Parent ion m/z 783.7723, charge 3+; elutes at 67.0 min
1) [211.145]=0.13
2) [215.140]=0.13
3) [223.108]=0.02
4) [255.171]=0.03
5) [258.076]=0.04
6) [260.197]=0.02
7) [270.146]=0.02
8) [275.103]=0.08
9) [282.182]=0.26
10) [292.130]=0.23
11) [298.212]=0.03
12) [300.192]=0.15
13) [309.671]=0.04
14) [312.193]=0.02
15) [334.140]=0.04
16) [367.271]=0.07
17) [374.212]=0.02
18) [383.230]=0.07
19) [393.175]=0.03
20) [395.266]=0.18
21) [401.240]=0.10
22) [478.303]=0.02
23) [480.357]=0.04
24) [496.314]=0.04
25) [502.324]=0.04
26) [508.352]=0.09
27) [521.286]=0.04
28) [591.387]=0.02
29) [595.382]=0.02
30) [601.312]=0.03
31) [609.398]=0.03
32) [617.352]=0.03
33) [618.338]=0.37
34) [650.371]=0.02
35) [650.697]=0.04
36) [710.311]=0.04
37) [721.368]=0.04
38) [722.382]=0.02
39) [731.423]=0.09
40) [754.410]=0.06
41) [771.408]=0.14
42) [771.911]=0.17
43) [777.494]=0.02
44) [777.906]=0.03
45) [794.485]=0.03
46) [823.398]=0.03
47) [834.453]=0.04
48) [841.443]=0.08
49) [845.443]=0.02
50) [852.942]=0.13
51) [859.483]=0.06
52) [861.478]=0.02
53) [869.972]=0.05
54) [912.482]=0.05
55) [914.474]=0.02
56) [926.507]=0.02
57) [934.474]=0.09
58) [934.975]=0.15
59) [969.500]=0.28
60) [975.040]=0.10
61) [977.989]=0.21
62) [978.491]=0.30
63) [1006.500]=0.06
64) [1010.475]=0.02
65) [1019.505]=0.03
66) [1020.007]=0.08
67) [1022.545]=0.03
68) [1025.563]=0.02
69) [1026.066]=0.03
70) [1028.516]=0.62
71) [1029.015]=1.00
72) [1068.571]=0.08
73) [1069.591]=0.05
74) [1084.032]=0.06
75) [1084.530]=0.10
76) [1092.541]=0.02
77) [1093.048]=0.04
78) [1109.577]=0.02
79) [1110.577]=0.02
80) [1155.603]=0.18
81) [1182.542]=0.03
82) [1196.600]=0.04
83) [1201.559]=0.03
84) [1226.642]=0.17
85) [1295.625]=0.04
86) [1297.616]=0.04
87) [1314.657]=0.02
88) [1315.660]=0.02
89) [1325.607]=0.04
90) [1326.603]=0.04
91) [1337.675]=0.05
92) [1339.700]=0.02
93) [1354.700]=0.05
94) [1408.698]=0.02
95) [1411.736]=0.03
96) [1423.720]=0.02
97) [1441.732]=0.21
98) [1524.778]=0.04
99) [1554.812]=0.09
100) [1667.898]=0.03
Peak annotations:
y2	260.197
y4	502.324
y5	617.352
y6	754.410
y7	841.443
y8	912.482
y9	969.500
y10	1068.571
y11	1155.603
y12	1226.642
y13	1354.700
y14	1441.732
y14²⁺	721.368
y15	1554.812
y15²⁺	777.906
y16	1667.898
y16²⁺	834.453
y17²⁺	869.972
y18²⁺	926.507
y19²⁺	975.040
y20²⁺	1025.563
b3	300.192
b4	401.240
y13-NH3	1337.675
y14-H2O	1423.720
b3-H2O	282.182
b4-H2O	383.230
b8-H2O	777.494
int(LAL)	298.212
int(LTP)	312.193
int(PLAL)	395.266
int(PLALL)	508.352
int(PLALLS)	595.382
y20²⁺ isotope	1026.066
Best candidate: SVLTPLALLSQASVGASHDELLK (confidence 0.99)
Modified residues: none | Chemical formula: C104H177N27O34 | Explained intensity: 33% | Cleavages seen: 18 of 22 | Measured neutral mass: 2348.295 Da | Cleavage: one end was not made by the enzyme

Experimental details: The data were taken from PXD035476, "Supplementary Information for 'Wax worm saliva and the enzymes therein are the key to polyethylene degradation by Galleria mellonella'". Sampled organism(s): Galleria mellonella. Conditions of this sample: material: saliva; time: larva; medium: beeswax. The proteins had been digested by trypsin. Note that the instrument was Q Exactive HF.